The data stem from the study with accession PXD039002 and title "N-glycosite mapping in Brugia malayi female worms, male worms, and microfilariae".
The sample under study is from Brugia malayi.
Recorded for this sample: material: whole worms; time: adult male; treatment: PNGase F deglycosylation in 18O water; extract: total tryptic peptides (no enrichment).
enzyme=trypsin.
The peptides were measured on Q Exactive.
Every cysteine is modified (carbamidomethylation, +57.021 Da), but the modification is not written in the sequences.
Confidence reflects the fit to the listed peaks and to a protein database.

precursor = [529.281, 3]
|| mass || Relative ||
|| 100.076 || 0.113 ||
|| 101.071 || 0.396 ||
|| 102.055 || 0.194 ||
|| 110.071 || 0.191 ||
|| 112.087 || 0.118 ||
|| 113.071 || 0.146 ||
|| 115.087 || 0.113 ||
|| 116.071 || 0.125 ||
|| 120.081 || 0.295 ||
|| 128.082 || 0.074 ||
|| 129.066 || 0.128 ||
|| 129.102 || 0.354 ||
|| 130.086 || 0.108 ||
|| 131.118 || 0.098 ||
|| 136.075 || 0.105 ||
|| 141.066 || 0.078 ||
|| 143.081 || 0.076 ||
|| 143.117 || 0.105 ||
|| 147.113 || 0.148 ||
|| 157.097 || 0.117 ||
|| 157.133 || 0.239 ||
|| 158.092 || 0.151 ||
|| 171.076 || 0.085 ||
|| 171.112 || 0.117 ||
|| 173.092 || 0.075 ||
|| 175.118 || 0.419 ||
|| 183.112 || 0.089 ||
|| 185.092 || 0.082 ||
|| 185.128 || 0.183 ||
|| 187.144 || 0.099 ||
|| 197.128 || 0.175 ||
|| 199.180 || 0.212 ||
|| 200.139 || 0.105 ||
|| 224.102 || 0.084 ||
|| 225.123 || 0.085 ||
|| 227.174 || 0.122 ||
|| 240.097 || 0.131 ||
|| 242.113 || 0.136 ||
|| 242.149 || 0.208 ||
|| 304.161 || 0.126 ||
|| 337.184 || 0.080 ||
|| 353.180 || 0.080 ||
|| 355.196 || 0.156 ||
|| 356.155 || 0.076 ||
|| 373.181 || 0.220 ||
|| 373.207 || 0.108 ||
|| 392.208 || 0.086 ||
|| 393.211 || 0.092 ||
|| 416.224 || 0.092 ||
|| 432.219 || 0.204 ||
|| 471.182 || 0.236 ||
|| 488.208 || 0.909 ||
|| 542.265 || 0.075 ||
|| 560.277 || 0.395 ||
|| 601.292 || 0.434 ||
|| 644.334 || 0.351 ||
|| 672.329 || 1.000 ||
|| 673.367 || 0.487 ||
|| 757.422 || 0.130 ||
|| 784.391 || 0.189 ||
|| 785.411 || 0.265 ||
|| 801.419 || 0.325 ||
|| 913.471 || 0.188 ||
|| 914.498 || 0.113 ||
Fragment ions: y1 +R at 175.118; y2 +E at 304.161; y3 +Q at 432.219; y4 +Q at 560.277; y5 +L at 673.367; y5^2 at 337.184; y6 +Q at 801.419; y7 +L at 914.498; b3 +RTD at 373.181; b4 +D at 488.208; b5 +L at 601.292; b6 +A at 672.329; b7 +L at 785.411; b7^2 at 393.211; b8 +Q at 913.471; y1-NH3 at 158.092; y4-H2O at 542.265; y6-NH3 at 784.391; y6-H2O^2 at 392.208; b3-NH3 at 356.155; b4-NH3 at 471.182; a6 at 644.334; a7 at 757.422; internal LA-CO at 157.133; internal LA at 185.128; internal LQ at 242.149; imm(Q) at 101.071; imm(E) at 102.055; imm(R-NH3) at 112.087
Rank 1: RTDDLALQLQQER
Reliability: secure
Also possible: none
Mods: none | Bonds covered: 10 of 12 | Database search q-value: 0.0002 | Measured neutral mass: 1584.821 Da